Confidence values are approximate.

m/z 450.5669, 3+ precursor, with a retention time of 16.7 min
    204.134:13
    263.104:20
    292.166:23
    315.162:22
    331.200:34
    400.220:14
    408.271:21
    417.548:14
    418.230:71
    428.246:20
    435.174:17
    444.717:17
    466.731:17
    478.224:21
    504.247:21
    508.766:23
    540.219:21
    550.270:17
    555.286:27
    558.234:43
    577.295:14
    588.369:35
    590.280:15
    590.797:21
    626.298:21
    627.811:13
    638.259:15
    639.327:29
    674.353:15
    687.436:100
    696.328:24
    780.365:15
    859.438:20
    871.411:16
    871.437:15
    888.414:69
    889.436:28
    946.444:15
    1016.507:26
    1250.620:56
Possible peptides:
- VAYKDFAHSPSK (very high, 99%)
Modifications: none | Formula: C62H92N16O18 | Theoretical neutral mass: 1348.6776 Da | Precursor error: +1.0 ppm | Intensity explained: 39% | Backbone bonds with an ion: 7 of 11 | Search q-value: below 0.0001 | Measured neutral mass: 1348.679 Da
Peak annotations: [(331.200, "y3"), (400.220, "y4-H2O"), (418.230, "y4"), (444.717, "y8^2+"), (466.731, "b8^2+"), (508.766, "y9^2+"), (550.270, "b10-NH3^2+"), (555.286, "y5"), (577.295, "b5"), (871.411, "y8-NH3"), (888.414, "y8"), (1016.507, "y9"), (1250.620, "y11")]

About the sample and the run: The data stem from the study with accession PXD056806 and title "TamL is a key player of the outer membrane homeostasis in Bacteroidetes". Derived from Flavobacterium johnsoniae. The sample: medium: CYE medium. The enzyme used for digestion was trypsin. Measurements were performed with timsTOF Pro as the instrument.